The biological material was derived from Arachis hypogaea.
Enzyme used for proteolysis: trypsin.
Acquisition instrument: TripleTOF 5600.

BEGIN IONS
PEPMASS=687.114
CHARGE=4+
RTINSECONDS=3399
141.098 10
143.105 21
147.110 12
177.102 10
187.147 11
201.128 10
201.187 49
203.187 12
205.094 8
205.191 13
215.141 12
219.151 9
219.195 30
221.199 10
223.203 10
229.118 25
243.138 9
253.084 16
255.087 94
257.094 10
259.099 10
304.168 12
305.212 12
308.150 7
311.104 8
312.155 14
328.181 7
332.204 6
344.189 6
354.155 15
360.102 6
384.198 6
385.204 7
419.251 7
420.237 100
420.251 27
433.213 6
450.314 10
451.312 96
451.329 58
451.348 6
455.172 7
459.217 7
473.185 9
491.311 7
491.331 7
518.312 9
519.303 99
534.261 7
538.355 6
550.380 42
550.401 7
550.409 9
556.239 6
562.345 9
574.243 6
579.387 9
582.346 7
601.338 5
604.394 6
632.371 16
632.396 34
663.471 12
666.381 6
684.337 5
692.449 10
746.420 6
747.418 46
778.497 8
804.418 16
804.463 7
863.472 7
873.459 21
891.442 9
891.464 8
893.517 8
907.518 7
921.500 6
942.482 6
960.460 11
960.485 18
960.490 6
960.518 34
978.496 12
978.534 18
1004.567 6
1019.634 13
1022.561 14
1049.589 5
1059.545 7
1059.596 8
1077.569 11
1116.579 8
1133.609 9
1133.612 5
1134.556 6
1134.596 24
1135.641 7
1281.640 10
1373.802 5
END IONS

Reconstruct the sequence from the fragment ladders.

In neutral form, the 4+ precursor at m/z 687.114 has a mass of 2744.427 Da.

y ladder, read from the C-terminal end, beginning with water plus a proton (19.018):
y1 451.312: +432.294 = K(+304.21)
y2 550.380: +99.068 = V
y3 663.471: +113.091 = L/I
y4 778.497: +115.026 = D
y5 893.517: +115.020 = tentatively D
y6 1022.561: +129.044 = E
y7 1135.641: +113.080 = L/I
Whole peptide (MH+) minus the last y ion: 1609.79 = an open gap

b series, reading in from the N-terminus, initial value a proton (1.007):
b1 420.237: +419.230 = D with the terminal +304.21
b2 519.303: +99.066 = V
b3 632.396: +113.093 = L/I
b4 747.418: +115.022 = D
b6 891.464: +144.046 = a gap (could be G + S, in either order)
b7 978.496: +87.032 = S
b8 1077.569: +99.073 = V
b9 1134.596: +57.027 = G

Between the cleavages of b 1134.596 and y 1135.641, by the precursor mass: 476.20 = an open gap

These steps get as far as [iTRAQ8plex]-DVLD<gap 144.046>SVG<gap 476.20>LE<gap 115.020>DLVK[iTRAQ8plex], leaving the gaps open. Any L could be I.

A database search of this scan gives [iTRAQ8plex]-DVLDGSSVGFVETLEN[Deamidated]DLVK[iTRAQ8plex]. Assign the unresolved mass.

144.046 Da is GS, whose residues add up to 144.053.
476.20 Da is FVET, whose residues add up to 476.227.
115.020 Da is N[Deamidated], whose residues add up to 115.027.
Whole peptide: calculated 2744.458 Da, measured 2744.427.

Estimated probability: 0.98
Explained peaks:
whole tag	305.21
internal EN[Deamidated]D	360.10
internal VLDG	385.20
b1	420.24
y1	451.31
internal LEN[Deamidated]D	473.19
a2	491.31
b2	519.30
y2	550.38
a3	604.39
b3	632.40
y3	663.47
b4	747.42
y4	778.50
a6	863.47
b6-H2O	873.46
b6	891.46
y5	893.52
b7-H2O	960.49
b7	978.50
y6-H2O	1004.57
y6	1022.56
b8-H2O	1059.55
b8	1077.57
b9-H2O	1116.58
b9	1134.60
y7	1135.64
b10	1281.64